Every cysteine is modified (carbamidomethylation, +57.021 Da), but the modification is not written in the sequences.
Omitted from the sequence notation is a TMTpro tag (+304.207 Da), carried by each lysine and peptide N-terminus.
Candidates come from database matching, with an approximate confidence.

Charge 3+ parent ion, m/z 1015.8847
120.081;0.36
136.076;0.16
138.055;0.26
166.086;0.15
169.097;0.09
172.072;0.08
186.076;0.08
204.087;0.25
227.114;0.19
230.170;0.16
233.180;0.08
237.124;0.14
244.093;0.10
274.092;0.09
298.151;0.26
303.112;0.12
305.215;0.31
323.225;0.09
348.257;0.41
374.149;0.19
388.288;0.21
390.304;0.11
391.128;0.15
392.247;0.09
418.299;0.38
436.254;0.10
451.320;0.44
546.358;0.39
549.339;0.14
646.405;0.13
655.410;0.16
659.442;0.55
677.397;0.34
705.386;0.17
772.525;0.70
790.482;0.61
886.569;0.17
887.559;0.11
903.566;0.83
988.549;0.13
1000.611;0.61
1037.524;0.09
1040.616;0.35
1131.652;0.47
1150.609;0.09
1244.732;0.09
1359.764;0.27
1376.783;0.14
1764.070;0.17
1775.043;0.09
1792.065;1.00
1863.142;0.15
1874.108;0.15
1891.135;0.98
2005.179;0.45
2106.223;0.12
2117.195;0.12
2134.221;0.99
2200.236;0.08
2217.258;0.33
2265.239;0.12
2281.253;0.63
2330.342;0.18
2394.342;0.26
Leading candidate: IQLINNMLDKVNEM(ox)IIGGGMAF (0.60); or IQLINNMLDKVNEMIIGGGM(ox)AF (0.40)
Source protein: Phosphoglycerate kinase 1 (Pgk1, P16617)
Ion assignments (first sequence):
120.081: F immonium
166.086: y1
172.072: internal-GGG
237.124: y2
244.093: internal-NE
303.112: internal-GGGM
305.215: tag ion
390.304: a1
391.128: internal-NEM(ox)
418.299: b1
546.358: b2
659.442: b3
772.525: b4
886.569: b5
1000.611: b6
1131.652: b7
1244.732: b8
1359.764: b9
1764.070: a10
1775.043: b10-NH3
1792.065: b10
1863.142: a11
1874.108: b11-NH3
1891.135: b11
2005.179: b12
2106.223: a13
2117.195: b13-NH3
2134.221: b13
2217.258: b14-CH4SO
2281.253: b14
2330.342: b15-CH4SO
2394.342: b15

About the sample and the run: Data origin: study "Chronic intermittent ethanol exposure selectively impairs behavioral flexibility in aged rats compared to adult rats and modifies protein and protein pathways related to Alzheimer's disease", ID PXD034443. The sample derives from Rattus norvegicus. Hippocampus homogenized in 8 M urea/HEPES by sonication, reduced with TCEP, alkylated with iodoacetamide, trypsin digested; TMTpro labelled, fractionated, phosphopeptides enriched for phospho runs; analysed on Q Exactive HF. Sample conditions: material: hippocampus; time: aged (70 weeks old at start); tmt mix: ethanol gavage and water gavage rats; fraction: 3. Peptides were generated by digestion with trypsin. The instrument was Q Exactive HF.